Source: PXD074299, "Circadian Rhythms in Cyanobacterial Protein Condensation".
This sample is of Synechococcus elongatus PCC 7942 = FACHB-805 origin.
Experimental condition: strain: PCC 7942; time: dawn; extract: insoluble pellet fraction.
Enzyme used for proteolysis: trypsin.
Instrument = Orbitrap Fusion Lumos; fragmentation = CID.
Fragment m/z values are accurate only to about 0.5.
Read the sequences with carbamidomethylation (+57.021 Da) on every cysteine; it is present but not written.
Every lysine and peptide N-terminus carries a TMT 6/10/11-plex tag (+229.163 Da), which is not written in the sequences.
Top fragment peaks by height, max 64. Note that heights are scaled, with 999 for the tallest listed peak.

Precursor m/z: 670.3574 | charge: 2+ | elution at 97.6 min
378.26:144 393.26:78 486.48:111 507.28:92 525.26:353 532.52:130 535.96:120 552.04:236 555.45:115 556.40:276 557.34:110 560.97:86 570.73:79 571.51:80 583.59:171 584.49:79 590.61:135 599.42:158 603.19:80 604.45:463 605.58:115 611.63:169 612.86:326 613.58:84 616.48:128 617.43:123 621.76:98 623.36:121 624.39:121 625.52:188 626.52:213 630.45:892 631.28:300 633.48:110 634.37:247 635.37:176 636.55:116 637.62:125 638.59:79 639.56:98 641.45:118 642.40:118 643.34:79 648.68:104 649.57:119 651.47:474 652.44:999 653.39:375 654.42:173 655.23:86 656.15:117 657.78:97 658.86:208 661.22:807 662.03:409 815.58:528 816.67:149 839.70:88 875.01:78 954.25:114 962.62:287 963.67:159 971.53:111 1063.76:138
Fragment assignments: y(4) (378.26); y(5) (525.26); b(5) (815.58); b(6) (962.62); b(7) (1063.76); precursor-H2O²⁺ (661.22); b(5) M+1 (816.67)
Best candidate: FPELVFTGSN
Match probability: 99%
Calculated monoisotopic mass: 1338.7023 Da; Intensity explained: 19%; Cleavages seen: 3 of 9; Source protein: Probable small ribosomal subunit protein cS23 (mut3G, O05161); Protein positions: 103-112; Precursor neutral mass: 1338.700 Da